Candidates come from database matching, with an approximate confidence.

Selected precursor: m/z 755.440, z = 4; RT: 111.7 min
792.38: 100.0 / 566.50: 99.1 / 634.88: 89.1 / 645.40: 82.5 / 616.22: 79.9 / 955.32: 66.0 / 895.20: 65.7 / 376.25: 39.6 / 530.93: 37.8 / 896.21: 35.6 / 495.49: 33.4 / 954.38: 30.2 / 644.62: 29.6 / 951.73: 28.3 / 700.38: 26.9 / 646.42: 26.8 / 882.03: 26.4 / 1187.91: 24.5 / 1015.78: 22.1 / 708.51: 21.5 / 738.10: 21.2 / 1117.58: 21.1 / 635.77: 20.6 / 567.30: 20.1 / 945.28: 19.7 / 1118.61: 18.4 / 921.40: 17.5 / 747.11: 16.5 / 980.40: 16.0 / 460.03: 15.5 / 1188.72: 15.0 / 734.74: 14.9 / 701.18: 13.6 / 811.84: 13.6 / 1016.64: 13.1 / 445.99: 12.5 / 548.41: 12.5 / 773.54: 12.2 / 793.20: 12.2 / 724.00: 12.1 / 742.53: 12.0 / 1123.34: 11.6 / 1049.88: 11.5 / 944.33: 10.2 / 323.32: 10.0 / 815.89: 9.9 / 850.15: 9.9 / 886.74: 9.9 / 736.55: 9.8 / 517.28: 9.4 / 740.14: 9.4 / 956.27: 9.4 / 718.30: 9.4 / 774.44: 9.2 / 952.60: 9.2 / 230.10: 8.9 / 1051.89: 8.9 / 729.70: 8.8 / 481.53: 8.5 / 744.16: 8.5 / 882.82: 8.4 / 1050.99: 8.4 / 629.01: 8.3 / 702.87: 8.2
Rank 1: [TMT6plex]-K[TMT6plex]SPFAAAVGQEK[TMT6plex]PVFEPGDK[TMT6plex], 0.99
Mods: a TMT 6/10/11-plex tag on the N-terminus, a TMT 6/10/11-plex tag on K1, a TMT 6/10/11-plex tag on K12 and a TMT 6/10/11-plex tag on K20 | Molecular formula: C128[13C]16H228N28[15N]4O37 | Explained intensity: 62% | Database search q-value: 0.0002 | Species: Homo sapiens
Labelled peaks: 323.32 is y4²⁺ | 376.25 is y1 | 460.03 is b4²⁺ | 495.49 is b5²⁺ | 530.93 is b6²⁺ | 548.41 is y3 | 566.50 is b7²⁺ | 616.22 is b8²⁺ | 634.88 is b12³⁺ | 644.62 is b9²⁺ | 645.40 is y4 | 708.51 is b10²⁺ | 738.10 is y9²⁺ | 792.38 is b16³⁺ | 882.03 is b19³⁺ | 895.20 is y12²⁺ | 921.40 is y6 | 951.73 is b12²⁺ | 980.40 is y14²⁺ | 1015.78 is y15²⁺ | 1049.88 is b14²⁺ | 1117.58 is y8 | 1118.61 is y8 isotope | 1123.34 is b15²⁺ | 1187.91 is b16²⁺

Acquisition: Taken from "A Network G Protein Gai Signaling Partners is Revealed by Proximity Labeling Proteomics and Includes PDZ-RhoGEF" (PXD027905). The sample under study is from Homo sapiens. Proteins were subjected to digestion with trypsin. The peptide ions were fragmented by CID; the mass spectrometer was Orbitrap Fusion. Fragment tolerance: 0.5 m/z.